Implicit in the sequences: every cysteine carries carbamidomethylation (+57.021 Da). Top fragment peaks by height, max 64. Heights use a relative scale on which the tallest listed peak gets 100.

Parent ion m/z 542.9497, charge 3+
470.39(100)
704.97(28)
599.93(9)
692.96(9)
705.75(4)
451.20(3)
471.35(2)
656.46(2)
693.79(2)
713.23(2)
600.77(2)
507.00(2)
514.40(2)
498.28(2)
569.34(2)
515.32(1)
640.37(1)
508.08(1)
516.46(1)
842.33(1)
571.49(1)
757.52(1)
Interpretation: FAPLGLSNTEEHRR
Reliability: 90%
Monoisotopic mass: 1625.8274 Da
Error: -0.1 ppm
Cleavages seen: 3 of 13
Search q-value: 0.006
Source protein: Fructose-bisphosphate aldolase (TCDM_01107, V5DRF2)
Measured neutral mass: 1625.827 Da
Residues the ladder does not order: F1-A2, G5-R14
What each peak is:
470.39: y12(3+)
704.97: y12(2+)
599.93: y10(2+)
656.46: y11(2+)

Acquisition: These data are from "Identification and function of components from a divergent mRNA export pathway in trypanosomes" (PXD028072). Material from Trypanosoma cruzi Dm28c was analysed. The sample: strain: Dm28c; treatment: pull-down bait TcSub2. Enzyme: trypsin. Data were collected on LTQ Orbitrap XL ETD. MS2 resolution: low (0.5 m/z tolerance).